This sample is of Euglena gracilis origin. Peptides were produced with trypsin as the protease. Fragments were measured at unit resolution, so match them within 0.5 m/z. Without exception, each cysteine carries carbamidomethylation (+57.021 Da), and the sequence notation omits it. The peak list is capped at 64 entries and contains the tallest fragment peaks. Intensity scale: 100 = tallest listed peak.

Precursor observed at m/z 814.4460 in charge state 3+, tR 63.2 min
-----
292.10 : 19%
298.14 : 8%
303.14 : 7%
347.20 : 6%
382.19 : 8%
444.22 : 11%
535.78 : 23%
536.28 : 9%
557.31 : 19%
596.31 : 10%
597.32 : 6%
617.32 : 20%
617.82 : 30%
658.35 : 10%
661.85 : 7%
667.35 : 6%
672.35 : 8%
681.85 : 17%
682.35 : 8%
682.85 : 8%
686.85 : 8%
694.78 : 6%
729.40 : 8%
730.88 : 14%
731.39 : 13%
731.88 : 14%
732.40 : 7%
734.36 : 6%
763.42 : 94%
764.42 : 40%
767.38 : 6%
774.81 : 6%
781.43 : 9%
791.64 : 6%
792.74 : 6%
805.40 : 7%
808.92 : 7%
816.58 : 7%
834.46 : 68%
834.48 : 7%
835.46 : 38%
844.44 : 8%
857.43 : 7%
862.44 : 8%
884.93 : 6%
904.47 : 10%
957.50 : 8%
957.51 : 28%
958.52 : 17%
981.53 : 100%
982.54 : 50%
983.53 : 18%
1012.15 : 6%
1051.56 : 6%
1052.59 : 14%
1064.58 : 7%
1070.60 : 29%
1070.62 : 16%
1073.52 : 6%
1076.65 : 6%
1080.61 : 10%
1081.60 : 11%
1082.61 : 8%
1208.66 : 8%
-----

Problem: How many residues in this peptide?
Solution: The peptide is 22 residues long.

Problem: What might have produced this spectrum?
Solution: TTLQITADLLYQVFAPYGVVTK
Est. probability: 99%

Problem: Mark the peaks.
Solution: y9 at 981.53 | y7 at 763.42 | y8 at 834.46 | y9 M+1 at 982.54 | y7 M+1 at 764.42 | b11^2 at 617.82 | b10 at 1070.60 | b9 at 957.51 | b10^2 at 535.78 | b5 at 557.31 | b9 M+1 at 958.52 | b12^2 at 681.85 | b13^2 at 730.88 | b10-H2O at 1052.59 | b4 at 444.22 | y10 at 1080.61 | y11-NH3^2 or y11-H2O^2 at 596.31 | b6 at 658.35 | b7 at 729.40 | b3-H2O at 298.14 | b8 at 844.44 | y11 at 1208.66 | b12-H2O^2 at 672.35 | y7^2 at 382.19 | y12^2 at 686.85 | y15^2 at 857.43 | y3 at 347.20

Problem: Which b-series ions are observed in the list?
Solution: b4, b5, b6, b7, b8, b9, b10, b11, b12 and b13.

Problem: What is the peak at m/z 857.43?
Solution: m/z 857.43, ion y15^2, the last 15 residues (DLLYQVFAPYGVVTK), charge 2+.